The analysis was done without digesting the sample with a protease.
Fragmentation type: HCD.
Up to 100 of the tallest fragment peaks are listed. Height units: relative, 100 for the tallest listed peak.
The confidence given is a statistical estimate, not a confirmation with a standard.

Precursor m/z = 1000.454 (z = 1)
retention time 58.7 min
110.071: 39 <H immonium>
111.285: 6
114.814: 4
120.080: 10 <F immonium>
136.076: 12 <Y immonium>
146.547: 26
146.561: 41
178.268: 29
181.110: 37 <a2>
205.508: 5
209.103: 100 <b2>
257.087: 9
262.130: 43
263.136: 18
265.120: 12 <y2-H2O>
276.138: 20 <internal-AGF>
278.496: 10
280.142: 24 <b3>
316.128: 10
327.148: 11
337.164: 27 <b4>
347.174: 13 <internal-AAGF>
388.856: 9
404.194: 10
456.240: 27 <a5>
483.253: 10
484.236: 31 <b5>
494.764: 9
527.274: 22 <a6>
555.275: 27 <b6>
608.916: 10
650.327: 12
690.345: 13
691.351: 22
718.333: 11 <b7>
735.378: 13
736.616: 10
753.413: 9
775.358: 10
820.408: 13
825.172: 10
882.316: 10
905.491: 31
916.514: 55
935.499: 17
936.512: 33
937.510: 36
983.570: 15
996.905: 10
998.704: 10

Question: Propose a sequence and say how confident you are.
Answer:
1. HAAGFAYTY 0.99

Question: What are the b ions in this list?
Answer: b2, b3, b4, b5, b6 and b7.

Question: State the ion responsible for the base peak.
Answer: m/z 209.103 = b2; the first 2 residues (HA), charge 1+.

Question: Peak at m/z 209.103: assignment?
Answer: Ion: b2. m/z: 209.103. Corresponds to the first 2 residues (HA), charge 1+.

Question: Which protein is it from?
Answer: Serine protease FAM111A (FAM111A, Q96PZ2), residues 556 to 564.